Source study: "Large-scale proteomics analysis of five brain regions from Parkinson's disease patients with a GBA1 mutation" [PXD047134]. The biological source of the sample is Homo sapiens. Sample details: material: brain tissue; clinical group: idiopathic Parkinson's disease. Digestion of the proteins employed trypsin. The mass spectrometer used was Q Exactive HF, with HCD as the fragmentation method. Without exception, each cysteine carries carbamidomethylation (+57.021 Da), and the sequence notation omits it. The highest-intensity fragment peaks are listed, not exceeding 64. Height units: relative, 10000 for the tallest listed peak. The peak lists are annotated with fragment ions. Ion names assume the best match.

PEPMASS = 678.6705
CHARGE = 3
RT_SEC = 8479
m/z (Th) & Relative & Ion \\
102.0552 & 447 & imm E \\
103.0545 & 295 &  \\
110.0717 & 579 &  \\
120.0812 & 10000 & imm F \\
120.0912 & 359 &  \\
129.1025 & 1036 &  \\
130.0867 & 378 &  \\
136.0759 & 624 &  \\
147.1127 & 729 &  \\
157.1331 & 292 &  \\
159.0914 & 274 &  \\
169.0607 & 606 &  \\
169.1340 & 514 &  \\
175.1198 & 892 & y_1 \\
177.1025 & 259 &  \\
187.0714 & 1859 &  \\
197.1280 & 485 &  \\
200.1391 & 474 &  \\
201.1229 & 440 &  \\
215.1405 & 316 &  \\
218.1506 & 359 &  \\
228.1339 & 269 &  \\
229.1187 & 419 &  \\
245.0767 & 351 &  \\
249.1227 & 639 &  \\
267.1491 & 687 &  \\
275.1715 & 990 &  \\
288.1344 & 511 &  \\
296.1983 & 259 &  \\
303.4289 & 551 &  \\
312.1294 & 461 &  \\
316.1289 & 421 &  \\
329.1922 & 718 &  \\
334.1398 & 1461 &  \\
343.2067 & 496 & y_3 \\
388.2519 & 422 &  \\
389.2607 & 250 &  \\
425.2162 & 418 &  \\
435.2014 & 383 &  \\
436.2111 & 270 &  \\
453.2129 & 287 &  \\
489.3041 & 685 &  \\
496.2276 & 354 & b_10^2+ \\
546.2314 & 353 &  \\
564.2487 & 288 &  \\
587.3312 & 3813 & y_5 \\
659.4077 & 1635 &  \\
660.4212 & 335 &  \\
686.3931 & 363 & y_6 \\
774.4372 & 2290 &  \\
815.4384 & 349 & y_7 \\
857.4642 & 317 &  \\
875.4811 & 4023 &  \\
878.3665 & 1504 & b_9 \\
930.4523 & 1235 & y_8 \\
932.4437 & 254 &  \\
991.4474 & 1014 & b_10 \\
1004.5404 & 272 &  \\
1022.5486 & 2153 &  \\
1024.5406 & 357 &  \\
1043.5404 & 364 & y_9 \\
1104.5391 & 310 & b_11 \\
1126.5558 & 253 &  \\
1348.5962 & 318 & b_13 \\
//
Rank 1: KGSMSDSANILDEVPFPAR
Certainty: 90%
Formula: C87H140N24O30S | Cleavages seen: 8 of 18 | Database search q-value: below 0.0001 | Precursor neutral mass: 2032.990 Da | Order not fixed by the main ion series: K1-N9, P15-F16, P17-A18